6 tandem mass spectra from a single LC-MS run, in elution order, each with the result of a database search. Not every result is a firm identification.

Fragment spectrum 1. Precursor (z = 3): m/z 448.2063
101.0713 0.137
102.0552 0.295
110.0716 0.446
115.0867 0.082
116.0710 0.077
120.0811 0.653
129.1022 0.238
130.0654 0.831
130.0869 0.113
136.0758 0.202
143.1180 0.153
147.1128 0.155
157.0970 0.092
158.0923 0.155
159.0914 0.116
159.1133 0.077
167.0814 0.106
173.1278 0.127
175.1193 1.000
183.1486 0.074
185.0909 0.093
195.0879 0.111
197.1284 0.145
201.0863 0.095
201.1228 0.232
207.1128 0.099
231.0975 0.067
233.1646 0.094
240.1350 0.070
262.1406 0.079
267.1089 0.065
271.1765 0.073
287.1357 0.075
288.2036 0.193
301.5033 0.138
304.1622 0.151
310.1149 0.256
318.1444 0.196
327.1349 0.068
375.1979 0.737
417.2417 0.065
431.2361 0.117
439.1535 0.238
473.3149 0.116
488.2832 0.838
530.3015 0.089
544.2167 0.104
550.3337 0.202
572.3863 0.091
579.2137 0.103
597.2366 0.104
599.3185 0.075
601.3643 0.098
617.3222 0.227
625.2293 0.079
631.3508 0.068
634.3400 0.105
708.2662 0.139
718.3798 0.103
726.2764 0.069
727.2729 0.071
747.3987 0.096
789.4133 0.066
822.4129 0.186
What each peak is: none
Best candidate: none found

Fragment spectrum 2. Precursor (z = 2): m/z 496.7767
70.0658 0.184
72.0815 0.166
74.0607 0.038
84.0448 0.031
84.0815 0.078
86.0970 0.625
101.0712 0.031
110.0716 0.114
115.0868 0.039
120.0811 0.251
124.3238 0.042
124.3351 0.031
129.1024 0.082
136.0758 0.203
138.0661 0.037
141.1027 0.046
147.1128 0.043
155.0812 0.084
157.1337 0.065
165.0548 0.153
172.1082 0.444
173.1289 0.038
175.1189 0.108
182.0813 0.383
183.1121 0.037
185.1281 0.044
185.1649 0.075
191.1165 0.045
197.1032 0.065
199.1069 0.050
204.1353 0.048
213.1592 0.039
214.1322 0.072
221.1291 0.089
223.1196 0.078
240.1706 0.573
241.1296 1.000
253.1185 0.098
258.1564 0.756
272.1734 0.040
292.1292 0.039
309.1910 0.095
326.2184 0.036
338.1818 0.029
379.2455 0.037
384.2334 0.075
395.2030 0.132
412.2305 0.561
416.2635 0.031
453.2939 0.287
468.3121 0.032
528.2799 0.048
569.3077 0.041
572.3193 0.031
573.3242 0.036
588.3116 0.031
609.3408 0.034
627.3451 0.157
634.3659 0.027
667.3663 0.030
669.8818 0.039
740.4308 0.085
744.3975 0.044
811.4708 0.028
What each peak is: {"182.0813": "y1 +Y", "253.1185": "y2 +A", "528.2799": "b6", "627.3451": "b7 +V", "740.4308": "b8 +L", "811.4708": "b9 +A", "191.1165": "b5-H2O^2", "609.3408": "b7-H2O", "72.0815": "Imm-V", "84.0448": "Imm-E-H2O", "84.0815": "Imm-K-NH3", "86.0970": "Imm-L/I", "136.0758": "Imm-Y"}
Best candidate: KGVGGEVLAY (confidence 60%)

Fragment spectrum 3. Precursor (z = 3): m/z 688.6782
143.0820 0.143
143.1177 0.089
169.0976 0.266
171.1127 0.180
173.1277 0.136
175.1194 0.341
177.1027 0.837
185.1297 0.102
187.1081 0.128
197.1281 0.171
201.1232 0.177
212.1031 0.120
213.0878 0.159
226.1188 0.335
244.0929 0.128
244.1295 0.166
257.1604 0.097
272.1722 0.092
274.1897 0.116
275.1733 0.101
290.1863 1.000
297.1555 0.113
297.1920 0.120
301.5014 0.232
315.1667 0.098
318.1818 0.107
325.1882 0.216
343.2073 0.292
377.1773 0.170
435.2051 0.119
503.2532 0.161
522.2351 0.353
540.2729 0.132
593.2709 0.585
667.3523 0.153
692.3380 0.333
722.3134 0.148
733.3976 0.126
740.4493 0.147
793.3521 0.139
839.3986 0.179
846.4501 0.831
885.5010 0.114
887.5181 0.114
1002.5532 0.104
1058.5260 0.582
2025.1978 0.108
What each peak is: {"275.1733": "y2 +QK", "435.2051": "y3 +C[+57.0215]", "522.2351": "y4 +S", "593.2709": "y5 +A", "692.3380": "y6 +V", "839.3986": "y7 +F", "143.0820": "b2 +AA", "244.1295": "b3 +T", "257.1604": "y2-H2O", "226.1188": "b3-H2O", "325.1882": "b4-H2O", "667.3523": "b8-H2O", "244.0929": "AGD internal", "318.1818": "FVA internal"}
Best candidate: AATVAGDVPALEEFVASC[+57.0215]QK picked at isotope +1 (confidence 90%)

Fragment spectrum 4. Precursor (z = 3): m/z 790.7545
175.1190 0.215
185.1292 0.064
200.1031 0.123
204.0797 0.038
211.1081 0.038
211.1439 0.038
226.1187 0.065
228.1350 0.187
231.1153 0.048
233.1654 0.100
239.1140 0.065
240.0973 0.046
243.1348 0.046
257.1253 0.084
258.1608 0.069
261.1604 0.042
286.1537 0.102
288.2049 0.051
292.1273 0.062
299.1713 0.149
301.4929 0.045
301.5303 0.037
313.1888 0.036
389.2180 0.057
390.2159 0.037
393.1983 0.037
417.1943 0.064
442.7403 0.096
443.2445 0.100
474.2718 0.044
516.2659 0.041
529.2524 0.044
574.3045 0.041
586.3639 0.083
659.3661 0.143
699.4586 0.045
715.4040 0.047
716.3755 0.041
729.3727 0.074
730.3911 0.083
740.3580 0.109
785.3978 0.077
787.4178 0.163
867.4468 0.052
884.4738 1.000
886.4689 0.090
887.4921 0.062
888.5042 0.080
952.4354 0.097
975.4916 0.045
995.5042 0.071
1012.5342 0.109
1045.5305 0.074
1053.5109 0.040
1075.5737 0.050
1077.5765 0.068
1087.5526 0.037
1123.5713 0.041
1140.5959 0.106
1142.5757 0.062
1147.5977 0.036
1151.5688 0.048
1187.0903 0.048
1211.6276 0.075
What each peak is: {"175.1190": "y1 +R", "288.2049": "y2 +L", "659.3661": "y6", "730.3911": "y7 +A", "787.4178": "y8 +G", "884.4738": "y9 +P", "442.7403": "y9^2", "1012.5342": "y10 +Q", "1140.5959": "y11 +Q", "1211.6276": "y12 +A", "228.1350": "b2 +VQ", "299.1713": "b3 +A", "574.3045": "b6 +FAG", "716.3755": "b8 +AA", "1045.5305": "b11 +SLE", "867.4468": "y9-NH3", "995.5042": "y10-NH3", "1123.5713": "y11-NH3", "211.1081": "b2-NH3", "785.3978": "b9-H2O", "185.1292": "LA internal", "200.1031": "QA internal", "226.1187": "QP internal", "243.1348": "LE internal", "257.1253": "QQ internal", "313.1888": "LAQ internal", "443.2445": "y9^2 isotope"}
Best candidate: VQAFAGAASLELAQQPGAGGAWLR picked at isotope +1 (confidence 99%)

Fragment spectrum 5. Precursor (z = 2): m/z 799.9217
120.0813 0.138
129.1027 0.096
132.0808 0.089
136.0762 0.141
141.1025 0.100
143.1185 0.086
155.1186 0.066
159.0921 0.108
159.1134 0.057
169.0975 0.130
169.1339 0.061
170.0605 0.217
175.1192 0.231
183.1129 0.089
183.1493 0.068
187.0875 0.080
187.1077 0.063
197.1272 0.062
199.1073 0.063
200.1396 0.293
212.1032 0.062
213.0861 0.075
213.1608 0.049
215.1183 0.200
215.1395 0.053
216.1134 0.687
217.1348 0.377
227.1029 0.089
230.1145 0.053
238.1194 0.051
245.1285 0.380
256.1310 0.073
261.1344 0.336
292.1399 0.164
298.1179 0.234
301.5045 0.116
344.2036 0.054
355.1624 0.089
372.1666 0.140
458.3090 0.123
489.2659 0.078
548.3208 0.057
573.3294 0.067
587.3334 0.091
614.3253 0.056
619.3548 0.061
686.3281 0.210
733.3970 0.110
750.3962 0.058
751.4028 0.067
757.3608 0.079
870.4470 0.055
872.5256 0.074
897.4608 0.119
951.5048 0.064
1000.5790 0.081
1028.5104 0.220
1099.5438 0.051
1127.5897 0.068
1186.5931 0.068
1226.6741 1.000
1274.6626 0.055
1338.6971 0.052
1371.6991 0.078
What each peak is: {"686.3281": "y6", "757.3608": "y7 +A", "870.4470": "y8 +L", "1028.5104": "y10 +GT", "1127.5897": "y11 +V", "1274.6626": "y12 +F", "1371.6991": "y13 +P", "200.1396": "a2", "120.0813": "Imm-F", "136.0762": "Imm-Y"}
Best candidate: NLPFVGTLAPH[+57.0215]VYGG (confidence 70%)

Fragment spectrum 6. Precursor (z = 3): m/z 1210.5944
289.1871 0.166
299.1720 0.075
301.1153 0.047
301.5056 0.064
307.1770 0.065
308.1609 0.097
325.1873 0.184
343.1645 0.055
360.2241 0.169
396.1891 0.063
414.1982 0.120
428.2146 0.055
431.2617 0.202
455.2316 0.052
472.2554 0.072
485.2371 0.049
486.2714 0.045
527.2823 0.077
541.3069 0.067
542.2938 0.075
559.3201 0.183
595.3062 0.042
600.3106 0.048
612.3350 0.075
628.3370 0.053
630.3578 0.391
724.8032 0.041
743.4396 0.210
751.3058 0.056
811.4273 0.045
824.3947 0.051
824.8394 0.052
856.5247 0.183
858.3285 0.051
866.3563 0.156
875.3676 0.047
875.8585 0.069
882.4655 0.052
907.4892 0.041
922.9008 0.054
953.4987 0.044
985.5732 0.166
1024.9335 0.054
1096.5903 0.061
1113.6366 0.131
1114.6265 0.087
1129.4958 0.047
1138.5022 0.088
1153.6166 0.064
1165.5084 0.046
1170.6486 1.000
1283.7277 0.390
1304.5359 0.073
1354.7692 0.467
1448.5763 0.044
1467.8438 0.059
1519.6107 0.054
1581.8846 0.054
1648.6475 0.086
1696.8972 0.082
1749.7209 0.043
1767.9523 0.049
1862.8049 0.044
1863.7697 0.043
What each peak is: {"289.1871": "y3 +AAK", "360.2241": "y4 +A", "431.2617": "y5 +A", "559.3201": "y6 +Q", "630.3578": "y7 +A", "743.4396": "y8 +L", "856.5247": "y9 +L", "985.5732": "y10 +E", "1113.6366": "y11 +Q", "1170.6486": "y12 +G", "1283.7277": "y13 +I", "325.1873": "b3 +NPL", "472.2554": "b4 +F", "600.3106": "b5 +Q", "542.2938": "y6-NH3", "1096.5903": "y11-NH3", "1153.6166": "y12-NH3", "307.1770": "b3-H2O", "308.1609": "b3-NH3", "455.2316": "b4-NH3", "299.1720": "IGQ internal", "428.2146": "IGQE internal", "486.2714": "PLFQ internal"}
Best candidate: NPLFQSHM[+15.9949]WDGSAETLADN[+0.9840]LTIGQELLAQAAAAK picked at isotope +1 (confidence 85%)
From protein: Fructose-bisphosphate aldolase (fbaA, A0ABY6I8X1)

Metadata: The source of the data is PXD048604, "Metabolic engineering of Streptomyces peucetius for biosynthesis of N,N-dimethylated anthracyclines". Organism: Streptomyces peucetius subsp. caesius. The peptides result from digestion with trypsin. Spectra were recorded on Q Exactive HF using HCD fragmentation.